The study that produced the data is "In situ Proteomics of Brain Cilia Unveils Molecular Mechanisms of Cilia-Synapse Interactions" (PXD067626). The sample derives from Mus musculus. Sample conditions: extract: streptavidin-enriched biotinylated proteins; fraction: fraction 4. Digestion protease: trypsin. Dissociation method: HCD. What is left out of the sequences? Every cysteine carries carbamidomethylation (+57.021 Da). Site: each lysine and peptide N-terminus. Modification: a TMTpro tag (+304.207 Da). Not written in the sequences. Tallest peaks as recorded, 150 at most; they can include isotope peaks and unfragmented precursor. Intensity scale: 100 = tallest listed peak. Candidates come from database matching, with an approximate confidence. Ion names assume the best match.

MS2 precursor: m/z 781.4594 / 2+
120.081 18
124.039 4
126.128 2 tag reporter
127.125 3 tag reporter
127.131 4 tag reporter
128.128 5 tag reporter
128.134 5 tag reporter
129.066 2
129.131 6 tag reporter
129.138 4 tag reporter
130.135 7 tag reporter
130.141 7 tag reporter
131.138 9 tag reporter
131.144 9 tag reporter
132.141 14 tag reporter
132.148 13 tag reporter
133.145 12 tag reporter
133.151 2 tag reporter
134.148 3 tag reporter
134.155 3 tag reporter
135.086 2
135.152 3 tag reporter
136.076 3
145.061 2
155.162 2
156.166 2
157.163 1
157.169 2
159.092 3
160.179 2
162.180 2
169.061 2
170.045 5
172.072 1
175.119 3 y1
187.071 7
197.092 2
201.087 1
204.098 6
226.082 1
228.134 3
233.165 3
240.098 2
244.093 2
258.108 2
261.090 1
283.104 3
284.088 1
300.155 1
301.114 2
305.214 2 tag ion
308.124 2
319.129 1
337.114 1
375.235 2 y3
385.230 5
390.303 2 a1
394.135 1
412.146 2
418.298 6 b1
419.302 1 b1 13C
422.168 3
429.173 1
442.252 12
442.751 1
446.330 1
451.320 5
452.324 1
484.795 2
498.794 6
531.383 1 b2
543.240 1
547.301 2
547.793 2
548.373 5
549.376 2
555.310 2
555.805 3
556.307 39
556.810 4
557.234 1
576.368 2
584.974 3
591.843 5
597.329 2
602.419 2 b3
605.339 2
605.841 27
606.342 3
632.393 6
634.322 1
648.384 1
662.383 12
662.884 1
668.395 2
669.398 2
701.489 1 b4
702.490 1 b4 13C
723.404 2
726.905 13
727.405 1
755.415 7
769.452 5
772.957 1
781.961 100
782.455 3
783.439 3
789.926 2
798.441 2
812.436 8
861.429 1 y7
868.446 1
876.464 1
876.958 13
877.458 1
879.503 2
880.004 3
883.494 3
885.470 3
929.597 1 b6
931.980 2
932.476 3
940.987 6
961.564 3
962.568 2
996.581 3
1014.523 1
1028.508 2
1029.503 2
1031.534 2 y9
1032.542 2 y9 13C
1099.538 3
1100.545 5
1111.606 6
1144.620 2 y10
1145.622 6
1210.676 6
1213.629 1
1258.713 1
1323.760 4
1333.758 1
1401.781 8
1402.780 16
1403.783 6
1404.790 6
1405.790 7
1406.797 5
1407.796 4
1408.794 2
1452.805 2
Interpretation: ILAVVEEESIR (fairly confident)
Mods: only the fixed ones | Monoisotopic mass: 1560.9048 Da | Precursor mass error: -0.3 ppm | Bond coverage: 7 of 10 | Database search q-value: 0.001 | Protein match: Polyamine deacetylase HDAC10 (Hdac10, Q6P3E7) | Species: Mus musculus | Observed mass: 1560.904 Da | Residues the ladder does not order: V5-E6, S9-I10